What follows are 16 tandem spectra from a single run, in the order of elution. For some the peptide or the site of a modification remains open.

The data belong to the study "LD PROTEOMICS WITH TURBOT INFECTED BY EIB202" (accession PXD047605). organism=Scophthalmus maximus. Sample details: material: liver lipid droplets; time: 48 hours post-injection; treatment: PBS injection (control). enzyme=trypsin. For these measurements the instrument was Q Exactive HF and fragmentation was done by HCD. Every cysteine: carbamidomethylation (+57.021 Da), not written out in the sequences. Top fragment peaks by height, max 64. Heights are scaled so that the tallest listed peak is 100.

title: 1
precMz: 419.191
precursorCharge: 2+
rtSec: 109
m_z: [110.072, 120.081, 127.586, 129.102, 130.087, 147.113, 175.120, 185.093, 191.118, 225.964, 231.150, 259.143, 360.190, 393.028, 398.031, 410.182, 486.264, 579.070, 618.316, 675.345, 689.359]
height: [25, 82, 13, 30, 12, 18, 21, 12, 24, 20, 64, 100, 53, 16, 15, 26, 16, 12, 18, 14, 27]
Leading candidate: KEM[+15.9949]GDNK
Certainty: 30%
Other candidates: another sequence or form (confidence 70%)
Precursor neutral mass: 836.367 Da
Labelled peaks:
m/z 129.102: y1-H2O
m/z 130.087: y1-NH3
m/z 147.113: y1
m/z 410.182: prec-H2O++

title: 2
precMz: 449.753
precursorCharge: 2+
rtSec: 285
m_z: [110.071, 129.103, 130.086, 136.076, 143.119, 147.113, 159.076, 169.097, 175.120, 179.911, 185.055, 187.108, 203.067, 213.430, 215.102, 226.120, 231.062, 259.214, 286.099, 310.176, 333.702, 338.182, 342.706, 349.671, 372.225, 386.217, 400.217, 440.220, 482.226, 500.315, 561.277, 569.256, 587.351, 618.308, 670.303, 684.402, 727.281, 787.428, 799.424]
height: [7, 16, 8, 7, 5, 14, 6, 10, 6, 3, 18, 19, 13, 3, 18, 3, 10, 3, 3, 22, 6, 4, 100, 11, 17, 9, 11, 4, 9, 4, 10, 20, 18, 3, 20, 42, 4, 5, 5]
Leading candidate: VDPSKPQK
Certainty: 98%
PTMs: none
Chemical formula: C39H67N11O13
Intensity explained: 56%
Bond coverage: 6 of 7
Precursor neutral mass: 897.491 Da
Labelled peaks:
m/z 129.103: y1-H2O
m/z 130.086: y1-NH3
m/z 147.113: y1
m/z 187.108: a2
m/z 215.102: b2
m/z 333.702: y6-H2O++
m/z 342.706: y6++
m/z 372.225: y3
m/z 400.217: y7++
m/z 500.315: y4
m/z 587.351: y5
m/z 684.402: y6
m/z 799.424: y7

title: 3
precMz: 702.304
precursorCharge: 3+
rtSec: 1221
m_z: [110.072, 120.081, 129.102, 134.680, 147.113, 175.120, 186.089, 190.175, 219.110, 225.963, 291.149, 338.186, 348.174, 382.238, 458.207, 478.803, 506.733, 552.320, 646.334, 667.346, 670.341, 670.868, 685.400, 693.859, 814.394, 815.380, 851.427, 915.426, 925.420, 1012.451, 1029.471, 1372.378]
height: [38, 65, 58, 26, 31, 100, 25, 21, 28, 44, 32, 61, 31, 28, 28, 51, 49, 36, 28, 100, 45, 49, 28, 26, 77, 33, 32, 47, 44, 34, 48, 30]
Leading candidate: GSGQQGGGFGGGENTM[+15.9949]DTLYR
Certainty: 90%
PTMs: oxidation on M16
Chemical formula: C85H129N27O34S
Intensity explained: 51%
Bond coverage: 8 of 20
Precursor neutral mass: 2103.890 Da
Labelled peaks:
m/z 120.081: imm(F)
m/z 175.120: y1
m/z 186.089: internal GQ
m/z 338.186: y2
m/z 458.207: b5
m/z 506.733: y8-NH3++
m/z 552.320: y4
m/z 667.346: y5
m/z 814.394: y6
m/z 851.427: y7-CH4SO
m/z 915.426: y7
m/z 1012.451: y8-NH3
m/z 1029.471: y8

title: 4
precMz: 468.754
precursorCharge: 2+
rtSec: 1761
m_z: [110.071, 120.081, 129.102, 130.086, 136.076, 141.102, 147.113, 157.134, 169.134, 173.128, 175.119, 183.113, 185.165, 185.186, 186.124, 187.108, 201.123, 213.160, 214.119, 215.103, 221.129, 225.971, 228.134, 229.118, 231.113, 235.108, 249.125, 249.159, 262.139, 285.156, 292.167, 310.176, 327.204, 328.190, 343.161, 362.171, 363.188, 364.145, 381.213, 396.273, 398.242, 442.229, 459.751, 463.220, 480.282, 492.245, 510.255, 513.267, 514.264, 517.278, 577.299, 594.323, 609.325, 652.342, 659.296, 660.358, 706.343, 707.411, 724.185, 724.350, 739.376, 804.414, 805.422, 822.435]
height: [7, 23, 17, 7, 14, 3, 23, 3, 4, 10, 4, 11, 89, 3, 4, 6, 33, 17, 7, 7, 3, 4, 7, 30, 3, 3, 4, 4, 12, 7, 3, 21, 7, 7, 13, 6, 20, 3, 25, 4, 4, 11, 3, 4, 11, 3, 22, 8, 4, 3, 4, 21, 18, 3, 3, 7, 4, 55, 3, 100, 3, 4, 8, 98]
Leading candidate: IVDVFTDK
Certainty: 95%
PTMs: none
Chemical formula: C43H69N9O14
Intensity explained: 47%
Bond coverage: 6 of 7
Precursor neutral mass: 935.493 Da
Labelled peaks:
m/z 120.081: imm(F)
m/z 129.102: y1-H2O
m/z 130.086: y1-NH3
m/z 147.113: y1
m/z 185.165: a2
m/z 187.108: internal VD-CO
m/z 213.160: b2
m/z 215.103: internal VD
m/z 221.129: internal FT-CO
m/z 231.113: internal FT-H2O
m/z 249.125: internal FT
m/z 262.139: y2
m/z 310.176: b3-H2O
m/z 328.190: b3
m/z 362.171: internal DVF
m/z 363.188: y3
m/z 459.751: prec-H2O++
m/z 463.220: internal DVFT
m/z 492.245: y4-H2O
m/z 510.255: y4
m/z 609.325: y5
m/z 706.343: y6-H2O
m/z 724.350: y6
Apparently also in the isolation window: IDLNVAYK, 2+, precursor 468.26. Ions: b2 229.118, y3 381.213, y4 480.282, y5 594.323, y6 707.411, y7 822.435

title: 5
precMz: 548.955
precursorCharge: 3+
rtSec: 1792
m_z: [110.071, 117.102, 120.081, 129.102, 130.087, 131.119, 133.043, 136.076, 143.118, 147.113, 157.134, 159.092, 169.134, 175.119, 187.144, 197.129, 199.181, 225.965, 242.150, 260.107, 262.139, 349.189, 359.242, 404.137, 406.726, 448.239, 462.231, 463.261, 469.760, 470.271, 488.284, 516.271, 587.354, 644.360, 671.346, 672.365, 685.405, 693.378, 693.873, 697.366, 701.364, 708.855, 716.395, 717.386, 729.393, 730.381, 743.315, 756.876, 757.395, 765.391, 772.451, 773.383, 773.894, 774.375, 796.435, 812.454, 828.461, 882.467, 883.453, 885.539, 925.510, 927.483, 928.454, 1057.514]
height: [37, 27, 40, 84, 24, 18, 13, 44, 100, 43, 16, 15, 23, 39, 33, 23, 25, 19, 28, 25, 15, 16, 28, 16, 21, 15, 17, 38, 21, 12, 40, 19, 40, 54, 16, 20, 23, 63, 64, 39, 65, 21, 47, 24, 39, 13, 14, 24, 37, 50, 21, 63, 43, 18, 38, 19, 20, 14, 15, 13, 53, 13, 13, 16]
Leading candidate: VCGWEQIKPVSVDK
Certainty: 95%
PTMs: only the fixed ones
Chemical formula: C73H117N19O22S
Intensity explained: 23%
Bond coverage: 8 of 13
Precursor neutral mass: 1643.843 Da
Labelled peaks:
m/z 129.102: y1-H2O
m/z 130.087: y1-NH3
m/z 133.043: imm(C(cam))
m/z 147.113: y1
m/z 159.092: imm(W)
m/z 260.107: b2
m/z 262.139: y2
m/z 448.239: y4
m/z 644.360: y6
m/z 693.378: y12++
m/z 772.451: y7
m/z 773.383: y13++
m/z 885.539: y8

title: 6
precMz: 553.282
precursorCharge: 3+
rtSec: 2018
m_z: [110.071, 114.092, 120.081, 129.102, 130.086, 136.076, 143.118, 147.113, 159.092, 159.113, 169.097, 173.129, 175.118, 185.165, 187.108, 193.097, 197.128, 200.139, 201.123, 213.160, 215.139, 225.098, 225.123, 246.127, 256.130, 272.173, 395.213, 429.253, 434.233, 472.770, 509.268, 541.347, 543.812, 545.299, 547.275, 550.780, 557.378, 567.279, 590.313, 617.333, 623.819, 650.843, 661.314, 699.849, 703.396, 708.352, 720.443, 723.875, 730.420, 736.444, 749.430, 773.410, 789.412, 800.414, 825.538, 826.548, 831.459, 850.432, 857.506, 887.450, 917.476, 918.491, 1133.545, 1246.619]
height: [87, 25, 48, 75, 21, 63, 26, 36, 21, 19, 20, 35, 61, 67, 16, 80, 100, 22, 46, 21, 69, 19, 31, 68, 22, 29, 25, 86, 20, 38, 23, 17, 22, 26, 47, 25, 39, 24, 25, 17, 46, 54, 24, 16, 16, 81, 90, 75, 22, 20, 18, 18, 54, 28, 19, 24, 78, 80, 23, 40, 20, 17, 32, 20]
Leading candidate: no reliable match
Precursor neutral mass: 1656.824 Da

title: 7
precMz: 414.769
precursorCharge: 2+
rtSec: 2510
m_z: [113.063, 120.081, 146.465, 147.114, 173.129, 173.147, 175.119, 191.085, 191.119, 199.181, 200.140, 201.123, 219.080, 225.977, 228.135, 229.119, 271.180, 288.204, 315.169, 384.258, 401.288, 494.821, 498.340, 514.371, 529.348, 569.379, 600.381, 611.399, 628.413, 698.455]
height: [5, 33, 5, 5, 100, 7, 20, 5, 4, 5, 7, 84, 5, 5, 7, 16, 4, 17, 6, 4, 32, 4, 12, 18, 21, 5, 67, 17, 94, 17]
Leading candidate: SLNLLIR
Certainty: 40%
Other candidates: SLNLLLR (confidence 40%); another sequence or form (confidence 20%)
The sequence fits with Ile and with Leu.
Precursor neutral mass: 827.523 Da
Labelled peaks for the first candidate:
m/z 173.129: a2
m/z 175.119: y1
m/z 200.140: internal LN-CO
m/z 201.123: b2
m/z 228.135: internal LN
m/z 271.180: y2-NH3
m/z 288.204: y2
m/z 315.169: b3
m/z 384.258: y3-NH3
m/z 401.288: y3
m/z 514.371: y4
m/z 628.413: y5

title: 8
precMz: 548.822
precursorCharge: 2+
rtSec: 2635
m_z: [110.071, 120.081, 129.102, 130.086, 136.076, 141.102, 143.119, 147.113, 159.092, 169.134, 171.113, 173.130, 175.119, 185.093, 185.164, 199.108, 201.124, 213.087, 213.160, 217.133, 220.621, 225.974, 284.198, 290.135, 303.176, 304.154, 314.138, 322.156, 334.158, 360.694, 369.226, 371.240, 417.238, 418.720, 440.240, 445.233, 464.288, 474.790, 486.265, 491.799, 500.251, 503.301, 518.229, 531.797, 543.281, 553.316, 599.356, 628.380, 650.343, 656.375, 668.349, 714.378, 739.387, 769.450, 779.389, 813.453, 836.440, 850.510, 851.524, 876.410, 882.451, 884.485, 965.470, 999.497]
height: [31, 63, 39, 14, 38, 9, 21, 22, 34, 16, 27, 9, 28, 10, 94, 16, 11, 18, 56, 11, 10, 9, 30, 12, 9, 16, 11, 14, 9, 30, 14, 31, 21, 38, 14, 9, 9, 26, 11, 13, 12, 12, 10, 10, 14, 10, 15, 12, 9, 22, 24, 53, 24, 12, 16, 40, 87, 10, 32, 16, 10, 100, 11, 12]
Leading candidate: VLAVDIDPVR
Certainty: 99%
PTMs: none
Chemical formula: C49H85N13O15
Intensity explained: 31%
Bond coverage: 7 of 9
Precursor neutral mass: 1095.629 Da
Labelled peaks:
m/z 175.119: y1
m/z 185.164: a2
m/z 213.160: b2
m/z 284.198: b3
m/z 371.240: y3
m/z 486.265: y4
m/z 599.356: y5
m/z 714.378: y6
m/z 813.453: y7
m/z 884.485: y8

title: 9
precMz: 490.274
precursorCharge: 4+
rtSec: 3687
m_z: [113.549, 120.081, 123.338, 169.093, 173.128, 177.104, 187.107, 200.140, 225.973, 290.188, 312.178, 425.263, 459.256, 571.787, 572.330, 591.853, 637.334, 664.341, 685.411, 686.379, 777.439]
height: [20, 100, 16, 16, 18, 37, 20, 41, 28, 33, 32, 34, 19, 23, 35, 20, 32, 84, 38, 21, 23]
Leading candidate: NLFHDVHPSLLLFLHR
Certainty: 90%
PTMs: none
Chemical formula: C93H140N26O21
Intensity explained: 48%
Bond coverage: 4 of 15
Precursor neutral mass: 1957.067 Da
Labelled peaks:
m/z 120.081: imm(F)
m/z 200.140: a2
m/z 312.178: y2
m/z 425.263: y3
m/z 571.787: b10-H2O++
m/z 572.330: y4
m/z 637.334: b11++
m/z 685.411: y5

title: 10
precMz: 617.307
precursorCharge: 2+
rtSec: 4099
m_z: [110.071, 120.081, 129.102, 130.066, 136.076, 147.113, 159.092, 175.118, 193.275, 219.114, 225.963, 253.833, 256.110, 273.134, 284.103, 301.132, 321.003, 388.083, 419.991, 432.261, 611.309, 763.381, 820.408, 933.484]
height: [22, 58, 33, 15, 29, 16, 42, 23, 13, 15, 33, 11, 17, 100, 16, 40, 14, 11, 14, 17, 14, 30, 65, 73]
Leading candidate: NWISDWWVK
Certainty: 85%
Other candidates: another sequence or form (confidence 15%)
PTMs: none
Chemical formula: C61H80N14O14
Intensity explained: 56%
Bond coverage: 4 of 8
Precursor neutral mass: 1232.599 Da
Labelled peaks:
m/z 129.102: y1-H2O
m/z 147.113: y1
m/z 159.092: imm(W)
m/z 273.134: a2
m/z 284.103: b2-NH3
m/z 301.132: b2
m/z 432.261: y3
m/z 820.408: y6
m/z 933.484: y7

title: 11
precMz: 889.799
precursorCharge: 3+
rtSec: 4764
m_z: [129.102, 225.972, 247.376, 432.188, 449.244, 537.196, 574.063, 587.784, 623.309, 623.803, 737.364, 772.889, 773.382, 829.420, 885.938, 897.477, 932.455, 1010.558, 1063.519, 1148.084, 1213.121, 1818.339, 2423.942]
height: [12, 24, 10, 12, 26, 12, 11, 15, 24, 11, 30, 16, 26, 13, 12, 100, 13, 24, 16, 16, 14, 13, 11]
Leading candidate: no peptide assigned
Precursor neutral mass: 2666.375 Da

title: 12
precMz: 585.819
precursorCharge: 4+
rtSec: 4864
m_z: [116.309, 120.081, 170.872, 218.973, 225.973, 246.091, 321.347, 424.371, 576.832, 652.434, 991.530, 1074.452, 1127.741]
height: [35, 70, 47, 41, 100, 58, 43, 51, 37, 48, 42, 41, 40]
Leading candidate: MNLQQQLVKIHNGVMRFQR
Certainty: 60%
Other candidates: another sequence or form (confidence 40%)
Precursor neutral mass: 2339.247 Da
Labelled peaks:
m/z 120.081: imm(F)
m/z 246.091: b2
m/z 991.530: y16++

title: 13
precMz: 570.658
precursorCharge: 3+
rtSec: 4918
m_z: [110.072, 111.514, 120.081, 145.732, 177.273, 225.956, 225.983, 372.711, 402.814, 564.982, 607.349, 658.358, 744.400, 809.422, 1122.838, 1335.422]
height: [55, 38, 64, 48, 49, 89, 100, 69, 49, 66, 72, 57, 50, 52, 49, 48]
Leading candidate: no confident match
Precursor neutral mass: 1708.952 Da

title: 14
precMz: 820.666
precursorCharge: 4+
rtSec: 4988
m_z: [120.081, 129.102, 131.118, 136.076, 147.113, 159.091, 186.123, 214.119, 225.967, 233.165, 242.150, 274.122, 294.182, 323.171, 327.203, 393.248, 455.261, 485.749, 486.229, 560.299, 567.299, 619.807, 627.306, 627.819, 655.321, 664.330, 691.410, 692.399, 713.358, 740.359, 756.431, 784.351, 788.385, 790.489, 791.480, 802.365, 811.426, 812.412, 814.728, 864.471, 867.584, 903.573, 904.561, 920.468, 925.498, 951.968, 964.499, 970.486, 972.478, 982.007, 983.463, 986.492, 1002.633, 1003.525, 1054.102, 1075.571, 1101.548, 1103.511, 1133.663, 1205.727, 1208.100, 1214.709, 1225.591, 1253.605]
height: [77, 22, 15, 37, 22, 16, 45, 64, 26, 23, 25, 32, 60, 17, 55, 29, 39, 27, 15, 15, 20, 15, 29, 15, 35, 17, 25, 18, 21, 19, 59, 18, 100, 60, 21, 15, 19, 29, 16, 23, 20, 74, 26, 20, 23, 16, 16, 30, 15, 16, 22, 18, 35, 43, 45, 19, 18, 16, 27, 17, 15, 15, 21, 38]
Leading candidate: LCPPVPGQALMDLVVNPPQPGEPSYESFIK
Certainty: 60%
Other candidates: another sequence or form (confidence 40%)
Precursor neutral mass: 3278.635 Da
Labelled peaks:
m/z 120.081: imm(F)
m/z 129.102: y1-H2O
m/z 136.076: imm(Y)
m/z 147.113: y1
m/z 274.122: b2
m/z 323.171: internal PPQ
m/z 485.749: y8++
m/z 567.299: b5
m/z 627.306: y11++
m/z 788.385: y14++
m/z 920.468: b9
m/z 970.486: y8
m/z 1253.605: y11
Apparently also in the isolation window: NVLQPSSVDSQTAMVLVNAIVFK, 3+, precursor 820.78. Ions: b2 214.119, y2 294.182, b3 327.203, y3 393.248, b4 455.261, y6 691.410, y9 1002.633

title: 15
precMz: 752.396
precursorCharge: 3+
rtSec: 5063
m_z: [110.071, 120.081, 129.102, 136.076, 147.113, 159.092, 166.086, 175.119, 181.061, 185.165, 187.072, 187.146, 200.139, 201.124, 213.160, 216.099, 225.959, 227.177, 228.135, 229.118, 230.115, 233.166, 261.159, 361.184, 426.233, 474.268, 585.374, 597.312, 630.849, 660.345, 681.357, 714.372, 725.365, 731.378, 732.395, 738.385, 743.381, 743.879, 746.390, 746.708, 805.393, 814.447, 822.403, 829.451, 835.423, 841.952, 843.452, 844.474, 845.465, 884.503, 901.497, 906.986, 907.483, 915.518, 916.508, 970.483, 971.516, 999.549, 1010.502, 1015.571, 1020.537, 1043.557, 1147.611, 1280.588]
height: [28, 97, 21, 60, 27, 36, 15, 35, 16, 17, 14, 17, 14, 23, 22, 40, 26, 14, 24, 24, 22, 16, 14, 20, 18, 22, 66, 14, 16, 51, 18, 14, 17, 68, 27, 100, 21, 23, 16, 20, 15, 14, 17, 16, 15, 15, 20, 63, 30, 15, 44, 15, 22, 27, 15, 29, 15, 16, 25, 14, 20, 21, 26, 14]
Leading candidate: AASTLSGPGVELEQALAWLGER
Certainty: 90%
PTMs: none
Chemical formula: C99H159N27O33
Intensity explained: 27%
Bond coverage: 10 of 21
Precursor neutral mass: 2254.166 Da
Labelled peaks:
m/z 159.092: imm(W)
m/z 175.119: y1
m/z 230.115: b3
m/z 361.184: y3
m/z 426.233: b5-H2O
m/z 474.268: y4
m/z 660.345: y5
m/z 731.378: y6
m/z 746.390: prec-H2O+++
m/z 746.708: prec-NH3+++
m/z 844.474: y7
m/z 915.518: y8
m/z 970.483: b11
m/z 1043.557: y9

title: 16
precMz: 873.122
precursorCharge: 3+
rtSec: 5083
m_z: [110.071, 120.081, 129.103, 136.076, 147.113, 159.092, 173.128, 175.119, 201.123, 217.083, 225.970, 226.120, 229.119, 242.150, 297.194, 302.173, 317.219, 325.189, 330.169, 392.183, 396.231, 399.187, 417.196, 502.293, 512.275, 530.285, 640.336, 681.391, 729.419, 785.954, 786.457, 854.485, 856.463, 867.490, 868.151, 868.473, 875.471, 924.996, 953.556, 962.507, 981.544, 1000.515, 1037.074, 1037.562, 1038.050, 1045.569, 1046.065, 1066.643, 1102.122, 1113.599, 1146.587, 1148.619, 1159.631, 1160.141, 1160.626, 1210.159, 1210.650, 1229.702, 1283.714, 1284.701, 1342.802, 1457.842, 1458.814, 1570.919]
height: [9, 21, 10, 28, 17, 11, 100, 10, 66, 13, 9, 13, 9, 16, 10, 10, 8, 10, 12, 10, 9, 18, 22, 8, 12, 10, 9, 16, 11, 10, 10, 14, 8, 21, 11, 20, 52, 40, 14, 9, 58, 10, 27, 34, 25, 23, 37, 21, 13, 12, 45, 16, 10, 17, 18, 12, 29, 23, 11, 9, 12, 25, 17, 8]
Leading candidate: no confident match
Precursor neutral mass: 2616.344 Da